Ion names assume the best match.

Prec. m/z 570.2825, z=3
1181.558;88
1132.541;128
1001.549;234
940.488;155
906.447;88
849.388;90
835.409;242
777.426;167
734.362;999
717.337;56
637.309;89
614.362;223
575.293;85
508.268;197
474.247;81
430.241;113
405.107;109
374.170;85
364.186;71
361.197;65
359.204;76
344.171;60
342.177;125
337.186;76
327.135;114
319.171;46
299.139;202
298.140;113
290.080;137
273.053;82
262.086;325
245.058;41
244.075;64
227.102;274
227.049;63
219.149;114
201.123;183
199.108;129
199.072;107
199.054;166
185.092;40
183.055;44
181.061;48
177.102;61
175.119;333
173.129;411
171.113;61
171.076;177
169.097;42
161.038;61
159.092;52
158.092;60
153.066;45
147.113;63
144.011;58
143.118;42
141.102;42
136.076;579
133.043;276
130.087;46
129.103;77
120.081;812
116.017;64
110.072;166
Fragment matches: 147.11 [y1]; 337.19 [y2]; 169.10 [y2(2+)]; 474.25 [y3]; 575.29 [y4]; 835.41 [y6]; 906.45 [y7]; 1132.54 [y9]; 171.11 [b2]; 129.10 [y1-H2O]; 130.09 [y1-NH3]; 143.12 [a2]; 298.14 [internal APE]; 110.07 [immonium H]; 120.08 [immonium F]; 136.08 [immonium Y]; 159.09 [immonium W]
Matches:
1. LGFSTAPEAPYTHW(+3.99)K - likely
Neutral mass: 1707.826 Da

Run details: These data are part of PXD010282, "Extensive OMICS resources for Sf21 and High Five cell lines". Species in the dataset: Spodoptera frugiperda and Trichoplusia ni. Digested with trypsin. Where isotope peaks gave a fragment's charge, it was converted to its singly charged m/z.